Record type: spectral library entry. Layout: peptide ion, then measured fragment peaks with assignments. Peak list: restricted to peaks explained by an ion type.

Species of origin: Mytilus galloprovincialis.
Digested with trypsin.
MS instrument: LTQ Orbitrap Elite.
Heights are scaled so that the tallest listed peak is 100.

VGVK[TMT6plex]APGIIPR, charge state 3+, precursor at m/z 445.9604
157.097 19 b2
175.119 15 y1
226.119 4 APG internal
230.170 93 tag ion
255.145 42 y2-NH3
268.166 42 PGI internal
272.172 32 y2
368.229 6 y3-NH3
381.249 7 PGII internal
385.256 9 y3
498.340 7 y4
514.355 73 GVK[TMT6plex] internal
528.370 4 VK[TMT6plex]A internal
555.361 54 y5
583.377 3 K[TMT6plex]APG internal
585.392 20 GVK[TMT6plex]A internal
585.428 5 a4
613.423 12 b4
635.385 3 y6-NH3
652.414 100 y6
723.451 12 y7
1080.708 10 y8
1236.795 5 y10
Confidence in the match: 0.99